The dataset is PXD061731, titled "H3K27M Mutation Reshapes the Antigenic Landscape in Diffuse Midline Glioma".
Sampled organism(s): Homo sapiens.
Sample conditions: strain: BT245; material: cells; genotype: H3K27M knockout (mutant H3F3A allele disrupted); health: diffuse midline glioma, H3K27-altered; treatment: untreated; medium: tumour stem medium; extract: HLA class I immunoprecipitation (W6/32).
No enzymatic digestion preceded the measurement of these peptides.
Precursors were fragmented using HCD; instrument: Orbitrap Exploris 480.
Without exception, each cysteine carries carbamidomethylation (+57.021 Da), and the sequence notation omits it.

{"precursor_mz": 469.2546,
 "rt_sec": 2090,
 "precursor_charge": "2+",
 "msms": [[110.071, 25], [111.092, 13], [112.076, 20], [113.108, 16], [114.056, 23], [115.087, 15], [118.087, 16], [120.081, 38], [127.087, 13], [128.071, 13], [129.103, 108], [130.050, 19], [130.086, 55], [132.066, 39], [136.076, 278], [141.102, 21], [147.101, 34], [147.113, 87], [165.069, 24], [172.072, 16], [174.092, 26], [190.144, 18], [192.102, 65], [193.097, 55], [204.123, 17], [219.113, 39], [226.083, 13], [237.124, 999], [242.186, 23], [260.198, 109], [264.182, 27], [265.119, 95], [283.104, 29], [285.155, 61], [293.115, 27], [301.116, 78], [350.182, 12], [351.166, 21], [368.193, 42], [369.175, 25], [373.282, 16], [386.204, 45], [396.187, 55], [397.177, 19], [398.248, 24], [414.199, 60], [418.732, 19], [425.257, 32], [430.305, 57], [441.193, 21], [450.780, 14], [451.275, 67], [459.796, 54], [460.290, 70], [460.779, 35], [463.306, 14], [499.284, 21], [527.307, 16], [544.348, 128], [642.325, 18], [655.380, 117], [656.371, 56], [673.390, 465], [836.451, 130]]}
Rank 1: TYENGLLK (secure)
Bond coverage: 7 of 7; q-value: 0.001; Protein match: Cation-independent mannose-6-phosphate receptor (IGF2R, P11717)
Peak assignments:
147.11,y1
260.20,y2
373.28,y3
430.31,y4
544.35,y5
673.39,y6
836.45,y7
418.73,y7^2
265.12,b2
129.10,y1-H2O
130.09,y1-NH3
242.19,y2-H2O
655.38,y6-H2O
237.12,a2
172.07,internal-NG
283.10,internal-ENG-H2O
285.16,internal-NGL
293.12,internal-YE
301.12,internal-ENG
414.20,internal-ENGL
136.08,immonium Y